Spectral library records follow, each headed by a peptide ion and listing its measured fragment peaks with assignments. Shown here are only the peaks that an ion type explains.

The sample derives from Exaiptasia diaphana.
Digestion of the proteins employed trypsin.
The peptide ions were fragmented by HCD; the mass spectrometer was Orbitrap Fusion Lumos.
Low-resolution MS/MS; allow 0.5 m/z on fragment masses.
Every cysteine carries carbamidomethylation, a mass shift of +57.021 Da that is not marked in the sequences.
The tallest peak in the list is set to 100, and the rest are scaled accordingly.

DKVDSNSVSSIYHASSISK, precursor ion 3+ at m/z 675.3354
<peaks>
129.14,100 "y1-H2O"
729.43,47 "y7"
226.22,47 "b2-H2O"
244.21,47 "b2"
892.54,43 "y8"
1179.68,40 "y11"
147.15,32 "y1"
592.45,31 "y6"
841.62,28 "y16 2+"
136.12,26 "Imm-Y"
343.27,24 "b3"
1180.71,24 "y11 isotope"
234.19,22 "y2"
365.34,22 "y7 2+ or y10 3+"
746.47,21 "b7"
893.51,21 "y8 isotope"
594.61,20 "y17 3+"
521.37,20 "y5"
1092.59,19 "y10"
890.90,19 "y17 2+"
659.35,18 "b6"
503.29,18 "y9 2+ or y5-H2O"
730.43,17 "y7 isotope"
</peaks>
Conf.: confident